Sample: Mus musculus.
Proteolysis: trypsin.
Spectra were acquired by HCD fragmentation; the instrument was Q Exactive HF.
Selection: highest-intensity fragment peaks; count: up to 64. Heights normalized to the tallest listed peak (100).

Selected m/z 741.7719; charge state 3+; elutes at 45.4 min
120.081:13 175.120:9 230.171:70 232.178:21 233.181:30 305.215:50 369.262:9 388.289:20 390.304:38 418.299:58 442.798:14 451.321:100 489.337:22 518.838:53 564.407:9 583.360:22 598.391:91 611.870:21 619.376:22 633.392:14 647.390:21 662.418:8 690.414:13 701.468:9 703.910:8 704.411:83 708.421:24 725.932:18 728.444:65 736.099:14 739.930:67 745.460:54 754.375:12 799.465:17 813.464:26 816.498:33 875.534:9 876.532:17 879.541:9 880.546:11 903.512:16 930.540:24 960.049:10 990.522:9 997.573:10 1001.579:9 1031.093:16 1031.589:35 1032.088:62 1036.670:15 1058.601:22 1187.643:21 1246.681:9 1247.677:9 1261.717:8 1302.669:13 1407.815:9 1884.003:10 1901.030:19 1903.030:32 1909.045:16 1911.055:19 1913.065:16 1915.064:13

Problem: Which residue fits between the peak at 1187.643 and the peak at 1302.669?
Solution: Observed difference: 115.026. Matching residue: aspartate (D). Residue mass: 115.027.

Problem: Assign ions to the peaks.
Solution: 120.081 imm F | 305.215 whole tag | 390.304 a1 | 418.299 b1 | 451.321 y1 | 489.337 b2 | 518.838 b4^2 | 583.360 b5^2 | 598.391 y2 | 611.870 b6^2 | 619.376 internal AK[+304.2071]D | 647.390 b7^2 | 704.411 b8^2 | 736.099 parent-NH3^3 | 739.930 b9^2 | 745.460 y3 | 799.465 y4-NH3 | 813.464 b10^2 | 816.498 y4 | 903.512 y11^2 | 930.540 y5 | 1001.579 y6 | 1036.670 b4 | 1058.601 y7 | 1187.643 y8 | 1302.669 y9 | 1407.815 b8

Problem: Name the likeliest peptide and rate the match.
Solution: [+304.2071]-IAK[+304.2071]DEGANAFFK[+304.2071]
Certainty: 0.99
Close rivals: none found

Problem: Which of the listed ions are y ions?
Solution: y1, y2, y3, y4, y5, y6, y7, y8, y9 and y11.

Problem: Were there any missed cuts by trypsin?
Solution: n = 1; after K3.